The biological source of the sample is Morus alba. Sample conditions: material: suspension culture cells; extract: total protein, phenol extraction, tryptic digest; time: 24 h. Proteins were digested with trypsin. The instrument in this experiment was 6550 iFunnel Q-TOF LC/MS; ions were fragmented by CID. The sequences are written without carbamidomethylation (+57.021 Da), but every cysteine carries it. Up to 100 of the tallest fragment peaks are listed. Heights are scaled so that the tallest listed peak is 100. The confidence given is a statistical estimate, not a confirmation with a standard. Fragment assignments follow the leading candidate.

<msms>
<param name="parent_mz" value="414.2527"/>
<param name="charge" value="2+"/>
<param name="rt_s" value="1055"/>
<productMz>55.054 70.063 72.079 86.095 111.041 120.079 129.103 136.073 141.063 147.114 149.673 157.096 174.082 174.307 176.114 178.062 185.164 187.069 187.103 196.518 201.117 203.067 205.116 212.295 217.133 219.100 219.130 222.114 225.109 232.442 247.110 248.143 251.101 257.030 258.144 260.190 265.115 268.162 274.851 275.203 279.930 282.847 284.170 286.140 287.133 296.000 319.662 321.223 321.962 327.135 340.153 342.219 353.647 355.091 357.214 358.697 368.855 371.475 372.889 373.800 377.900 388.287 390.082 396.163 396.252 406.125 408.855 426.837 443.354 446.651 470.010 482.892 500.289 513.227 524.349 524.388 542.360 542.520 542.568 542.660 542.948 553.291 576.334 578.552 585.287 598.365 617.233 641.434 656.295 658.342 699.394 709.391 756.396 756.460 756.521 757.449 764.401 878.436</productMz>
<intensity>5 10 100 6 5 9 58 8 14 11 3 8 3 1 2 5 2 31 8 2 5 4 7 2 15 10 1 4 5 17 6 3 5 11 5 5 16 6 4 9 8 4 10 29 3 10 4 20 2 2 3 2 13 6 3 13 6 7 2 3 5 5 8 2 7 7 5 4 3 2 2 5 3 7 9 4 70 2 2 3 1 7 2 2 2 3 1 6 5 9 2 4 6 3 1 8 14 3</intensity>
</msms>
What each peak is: 147.11 -> y1 +K, 275.20 -> y2 +K, 388.29 -> y3 +L, 542.36 -> y5 +PG, 641.43 -> y6 +V, 321.22 -> y6^2, 756.46 -> y7 +D, 187.07 -> b2 +AD, 286.14 -> b3 +V, 553.29 -> b6 +PGL, 129.10 -> y1-H2O, 258.14 -> a3, 268.16 -> internal PGL, 70.06 -> immonium P, 72.08 -> immonium V, 86.10 -> immonium L/I
Proposed peptides:
1. ADVPGLKK	high, 98%
Calculated monoisotopic mass: 826.4913 Da | Mass error: -0.5 ppm | Bonds covered: 6 of 7 | Neutral mass: 826.491 Da | Order taken from the database: P4-G5